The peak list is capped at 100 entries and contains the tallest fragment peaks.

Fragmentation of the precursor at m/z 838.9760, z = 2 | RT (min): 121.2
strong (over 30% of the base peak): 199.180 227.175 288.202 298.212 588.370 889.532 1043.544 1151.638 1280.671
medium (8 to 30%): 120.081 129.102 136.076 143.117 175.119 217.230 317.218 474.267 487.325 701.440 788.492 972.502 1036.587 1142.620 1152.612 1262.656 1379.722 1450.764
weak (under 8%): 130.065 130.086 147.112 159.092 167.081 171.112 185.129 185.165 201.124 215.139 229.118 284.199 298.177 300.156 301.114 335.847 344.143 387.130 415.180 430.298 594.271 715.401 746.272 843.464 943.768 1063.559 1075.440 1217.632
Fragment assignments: imm F at 120.08; y1-18 at 129.10; y1-17 at 130.09; int. AV-28 at 143.12; y1 at 147.11; int. AV at 171.11; int. LA at 185.13; a2 at 199.18; int. SL at 201.12; int. LT at 215.14; b2 at 227.18; int. VE at 229.12; int. LAV at 284.20; b3 at 298.21; int. AVE at 300.16; y3 at 317.22; int. VED at 344.14; int. AVED at 415.18; y4 at 430.30; y5 at 487.33; y6 at 588.37; y8 at 788.49; y9 at 889.53; y10 at 1036.59; y11 at 1151.64; y12-18 at 1262.66; y12 at 1280.67; y13 at 1379.72; y14 at 1450.76
Interpretation: LLAVEDFTSLTGLGLK - very strong
Mods: none
Theoretical neutral mass: 1675.9396 Da
Error: -1.3 ppm
Matched intensity: 70%
Cleavages seen: 12 of 15
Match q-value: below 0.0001
Source protein: Copper-exporting P-type ATPase (IGS65_005740, A0AAX1K0A7)
Residues: 487-502
Taxon: Streptococcus mutans
Neutral mass: 1675.937 Da

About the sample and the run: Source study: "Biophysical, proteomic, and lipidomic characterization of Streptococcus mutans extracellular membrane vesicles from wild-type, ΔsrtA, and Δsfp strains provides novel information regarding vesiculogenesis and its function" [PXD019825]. Derived from Streptococcus mutans serotype C. Recorded for this sample: material: cytoplasmic membrane; medium: Terleckyj defined medium; genotype: sfp deletion. Digestion protease: trypsin. Measured on Q Exactive HF.